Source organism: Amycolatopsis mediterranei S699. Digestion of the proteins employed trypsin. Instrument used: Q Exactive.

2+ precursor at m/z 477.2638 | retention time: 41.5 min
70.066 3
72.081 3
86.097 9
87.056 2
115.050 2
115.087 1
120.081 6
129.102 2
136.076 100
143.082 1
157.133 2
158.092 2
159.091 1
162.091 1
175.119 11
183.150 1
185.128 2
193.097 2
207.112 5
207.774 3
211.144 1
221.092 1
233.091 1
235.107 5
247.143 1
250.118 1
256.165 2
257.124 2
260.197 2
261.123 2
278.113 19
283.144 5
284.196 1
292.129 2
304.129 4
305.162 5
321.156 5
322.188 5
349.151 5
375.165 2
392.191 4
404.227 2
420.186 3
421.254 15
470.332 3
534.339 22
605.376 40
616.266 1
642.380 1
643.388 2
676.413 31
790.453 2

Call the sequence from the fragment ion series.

A neutral mass of 952.513 Da follows from the precursor at m/z 477.2638 with charge 2+.

The y-ion series, read from the C-terminus, with a start of 19.018 (water plus a proton):
y1 175.119: +156.101 = R
y2 322.188: +147.069 = F
y3 421.254: +99.066 = V
y4 534.339: +113.085 = L/I
y5 605.376: +71.037 = A
y6 676.413: +71.037 = A
From the last y ion up to MH+: 277.11 = a gap that fits N + Y (order open)

b ladder from the N-terminus, baseline proton = 1.007:
b 115.050: +114.043 = maybe N, or G + G
b 278.113: +163.063 = Y
b 349.151: +71.038 = A
b 420.186: +71.035 = A

These steps get as far as [114.043 Da]YAALVFR, leaving the gaps open. L = Leu or Ile.

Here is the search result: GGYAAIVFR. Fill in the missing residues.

Gap 114.043 -> GG (114.043)
Its calculated mass is 952.513 Da, and the precursor gives 952.513.

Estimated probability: 99%
Ion assignments: imm(Y) at 136.076, y5+ at 605.376, y6+ at 676.413, y4+ at 534.339, b3+ at 278.113, y3+ at 421.254, y1+ at 175.119, imm(L/I) at 86.097, imm(F) at 120.081, internal-YA-CO at 207.112, y2-NH3+ at 305.162, y2+ at 322.188, b4+ at 349.151, a4+ at 321.156, internal-YA at 235.107, a5+ at 392.191, b5+ at 420.186, imm(V) at 72.081, y3-NH3+ at 404.227, internal-AI-CO at 157.133, y1-NH3+ at 158.092, a2+ at 87.056, internal-GY-CO at 193.097, b2+ at 115.050, internal-AAI at 256.165, internal-AI at 185.128, internal-GYA at 292.129, internal-GY at 221.092, a3+ at 250.118, internal-VF at 247.143, internal-AA-CO at 115.087, internal-AA at 143.082, internal-AIV at 284.196